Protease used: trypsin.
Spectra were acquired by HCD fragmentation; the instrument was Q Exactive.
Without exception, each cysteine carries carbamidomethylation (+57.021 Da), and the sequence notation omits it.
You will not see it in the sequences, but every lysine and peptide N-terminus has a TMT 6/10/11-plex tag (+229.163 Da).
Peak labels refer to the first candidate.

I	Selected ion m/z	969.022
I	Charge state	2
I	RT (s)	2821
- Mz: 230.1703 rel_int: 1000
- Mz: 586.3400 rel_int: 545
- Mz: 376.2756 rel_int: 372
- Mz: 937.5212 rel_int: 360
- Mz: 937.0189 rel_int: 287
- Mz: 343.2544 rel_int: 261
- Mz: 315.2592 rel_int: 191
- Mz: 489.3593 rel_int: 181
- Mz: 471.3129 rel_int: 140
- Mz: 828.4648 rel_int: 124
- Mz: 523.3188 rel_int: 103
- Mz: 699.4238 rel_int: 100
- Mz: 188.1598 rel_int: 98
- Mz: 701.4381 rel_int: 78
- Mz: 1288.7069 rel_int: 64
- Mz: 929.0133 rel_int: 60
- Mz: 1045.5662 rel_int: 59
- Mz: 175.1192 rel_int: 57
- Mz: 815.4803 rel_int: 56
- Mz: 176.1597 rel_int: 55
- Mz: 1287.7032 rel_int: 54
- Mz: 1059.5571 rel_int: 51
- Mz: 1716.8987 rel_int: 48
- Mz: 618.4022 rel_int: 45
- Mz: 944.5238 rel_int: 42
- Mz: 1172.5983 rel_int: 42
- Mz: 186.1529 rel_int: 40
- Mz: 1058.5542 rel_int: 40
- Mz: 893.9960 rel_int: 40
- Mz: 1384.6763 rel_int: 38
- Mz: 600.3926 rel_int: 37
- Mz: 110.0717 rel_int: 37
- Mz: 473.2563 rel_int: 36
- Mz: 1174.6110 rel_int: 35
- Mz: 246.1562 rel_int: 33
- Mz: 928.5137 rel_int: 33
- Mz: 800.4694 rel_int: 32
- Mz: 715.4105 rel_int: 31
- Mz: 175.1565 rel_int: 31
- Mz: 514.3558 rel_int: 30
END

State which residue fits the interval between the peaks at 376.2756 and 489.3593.
Peak-to-peak difference 113.0837; matches leucine or isoleucine (L/I), residue mass 113.0841.

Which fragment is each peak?
- 230.1703: tag ion
- 315.2592: a1
- 343.2544: b1
- 376.2756: y1
- 471.3129: b2
- 489.3593: y2
- 586.3400: b3
- 600.3926: y3-H2O
- 618.4022: y3
- 699.4238: b4
- 701.4381: y4-CH4SO
- 800.4694: a5
- 815.4803: y5-CH4SO
- 828.4648: b5
- 937.0189: prec-CH4SO²⁺
- 937.5212: prec-CH4SO²⁺ 13C
- 944.5238: y6-CH4SO
- 1045.5662: y7-CH4SO
- 1058.5542: b7
- 1059.5571: b7 13C
- 1172.5983: b8
- 1174.6110: y8-CH4SO
- 1287.7032: y9-CH4SO
- 1288.7069: y9-CH4SO 13C
- 1384.6763: b10-CH4SO

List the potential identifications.
1. IQDLETENM[+15.9949]ELK [very strong]